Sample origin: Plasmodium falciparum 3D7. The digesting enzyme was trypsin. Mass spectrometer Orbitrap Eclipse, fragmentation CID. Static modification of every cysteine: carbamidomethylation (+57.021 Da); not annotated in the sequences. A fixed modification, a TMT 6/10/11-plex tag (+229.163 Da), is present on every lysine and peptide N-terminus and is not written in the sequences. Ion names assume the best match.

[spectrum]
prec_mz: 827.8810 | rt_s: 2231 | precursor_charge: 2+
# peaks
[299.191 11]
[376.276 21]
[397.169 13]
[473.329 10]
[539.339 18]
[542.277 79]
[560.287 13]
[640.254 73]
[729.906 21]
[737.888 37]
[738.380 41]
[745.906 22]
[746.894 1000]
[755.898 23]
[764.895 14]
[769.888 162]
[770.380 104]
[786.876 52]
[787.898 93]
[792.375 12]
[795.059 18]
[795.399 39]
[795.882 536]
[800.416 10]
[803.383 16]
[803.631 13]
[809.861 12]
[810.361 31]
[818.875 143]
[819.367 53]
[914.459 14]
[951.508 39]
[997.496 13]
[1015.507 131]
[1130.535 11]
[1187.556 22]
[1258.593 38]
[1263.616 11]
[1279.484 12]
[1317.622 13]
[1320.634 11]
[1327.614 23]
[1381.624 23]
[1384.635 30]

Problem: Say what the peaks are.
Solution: y1 at 376.276, y2 at 539.339, y4 at 800.416, y5 at 914.459, y6 at 1015.507, y7 at 1130.535, y8 at 1187.556, y9 at 1258.593, b1 at 397.169, b4 at 640.254, b9 at 1279.484, y6-64 at 951.508, y6-18 at 997.496, b4-98 at 542.277, precursor-64(2+) at 795.882, precursor-18(2+) at 818.875, precursor-17(2+) at 819.367

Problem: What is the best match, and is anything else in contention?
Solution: S(ph)AGDTNNM(ox)YK - confident

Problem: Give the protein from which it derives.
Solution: V-type proton ATPase subunit a, putative (PF3D7_0806800, Q8IAQ8), residues 256 to 265.

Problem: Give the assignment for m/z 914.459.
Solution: Assignment for m/z 914.459: y5, i.e. the last 5 residues (NNMYK), charge 1+.